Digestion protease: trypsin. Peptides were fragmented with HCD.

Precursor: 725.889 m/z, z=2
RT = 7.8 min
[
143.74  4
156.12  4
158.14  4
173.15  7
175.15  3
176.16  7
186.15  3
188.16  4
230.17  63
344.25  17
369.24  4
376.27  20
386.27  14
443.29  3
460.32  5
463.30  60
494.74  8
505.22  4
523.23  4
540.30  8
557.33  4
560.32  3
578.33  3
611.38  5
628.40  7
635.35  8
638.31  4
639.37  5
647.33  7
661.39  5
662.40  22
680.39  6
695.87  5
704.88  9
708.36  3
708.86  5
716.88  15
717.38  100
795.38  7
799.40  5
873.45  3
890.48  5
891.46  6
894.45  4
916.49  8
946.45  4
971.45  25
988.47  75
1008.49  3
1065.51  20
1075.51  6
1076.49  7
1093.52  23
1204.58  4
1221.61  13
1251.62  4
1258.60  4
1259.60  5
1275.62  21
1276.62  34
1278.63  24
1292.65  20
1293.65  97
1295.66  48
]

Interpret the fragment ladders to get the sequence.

The 2+ precursor ion, m/z 725.889, has neutral mass 1449.763 Da.

y-ion series, C-terminus onward, starting at 19.018 (water plus a proton):
y1 376.27: +357.25 = K(+229.16)
y2 463.30: +87.03 = S
y3 578.33: +115.03 = D
y4 635.35: +57.02 = G
y5 795.38: +160.03 = C(+57.02)
y6 894.45: +99.07 = V
y7 1008.49: +114.04 = N
y8 1065.51: +57.02 = G
Between the last y ion and the whole peptide (MH+): 385.26 = R with the terminal +229.16

b ladder (N-terminus first), start = proton (1.007):
b1 386.27: +385.26 = R with the terminal +229.16
b2 443.29: +57.02 = G
b3 557.33: +114.04 = N
b? 873.45: +316.12 = a mass that would fit C(+57.02) + R
b? 988.47: +115.02 = D
b? 1075.51: +87.04 = S
Step from the last b ion to MH+ less water: 357.25 = K(+229.16)

The match is [TMT6plex]-RGNVC[Carbamidomethyl]GDSK[TMT6plex] (calculated mass 1449.776 Da).

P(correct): 0.99
Matched peaks:
* 230.17 = whole tag
* 376.27 = y1
* 386.27 = b1
* 443.29 = b2
* 463.30 = y2
* 494.74 = b7++
* 540.30 = b3-NH3
* 557.33 = b3
* 560.32 = y3-H2O
* 578.33 = y3
* 635.35 = y4
* 639.37 = b4-NH3
* 716.88 = p-H2O++
* 717.38 = p-NH3++
* 795.38 = y5
* 799.40 = b5-NH3
* 873.45 = b6
* 894.45 = y6
* 971.45 = b7-NH3
* 988.47 = b7
* 1008.49 = y7
* 1065.51 = y8
* 1075.51 = b8